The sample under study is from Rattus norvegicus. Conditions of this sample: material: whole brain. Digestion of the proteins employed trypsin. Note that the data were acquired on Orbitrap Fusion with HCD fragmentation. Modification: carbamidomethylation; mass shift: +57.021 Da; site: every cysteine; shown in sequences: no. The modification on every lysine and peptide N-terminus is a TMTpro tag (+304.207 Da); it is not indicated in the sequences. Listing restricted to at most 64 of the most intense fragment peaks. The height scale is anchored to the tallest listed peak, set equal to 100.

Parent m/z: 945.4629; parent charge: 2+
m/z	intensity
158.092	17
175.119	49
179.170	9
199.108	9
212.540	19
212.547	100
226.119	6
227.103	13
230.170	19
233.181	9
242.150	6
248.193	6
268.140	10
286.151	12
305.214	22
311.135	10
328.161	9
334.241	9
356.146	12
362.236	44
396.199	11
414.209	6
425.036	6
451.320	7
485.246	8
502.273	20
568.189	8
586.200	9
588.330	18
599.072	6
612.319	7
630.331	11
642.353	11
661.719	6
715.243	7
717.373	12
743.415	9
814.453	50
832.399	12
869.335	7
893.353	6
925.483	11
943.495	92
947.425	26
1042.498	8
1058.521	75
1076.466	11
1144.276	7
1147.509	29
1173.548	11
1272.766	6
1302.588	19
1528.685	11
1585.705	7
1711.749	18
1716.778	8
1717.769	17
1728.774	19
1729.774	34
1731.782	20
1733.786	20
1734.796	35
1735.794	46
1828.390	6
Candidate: GPEEDDEAIQAQQR
Match probability: 99%
Theoretical neutral mass: 1888.9087 Da | Precursor error: +1.3 ppm | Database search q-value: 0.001
Interpreted peaks: y1 (175.119), y4 (502.273), y5 (630.331), y6 (743.415), y7 (814.453), y8 (943.495), y9 (1058.521), y10 (1173.548), y11 (1302.588), y13 (1528.685), b1 (362.236), b3 (588.330), b4 (717.373), b5 (832.399), b6 (947.425), b7 (1076.466), b8 (1147.509), y1-NH3 (158.092), y2-NH3 (286.151), y3-NH3 (414.209), y4-NH3 (485.246), y8-H2O (925.483), a1 (334.241), int(PE-CO) (199.108), int(PE) (227.103), int(IQ) (242.150), int(QAQ) (328.161), int(PEE) (356.146), int(PEEDD) (586.200), int(PEEDDE) (715.243), cleaved tag (305.214)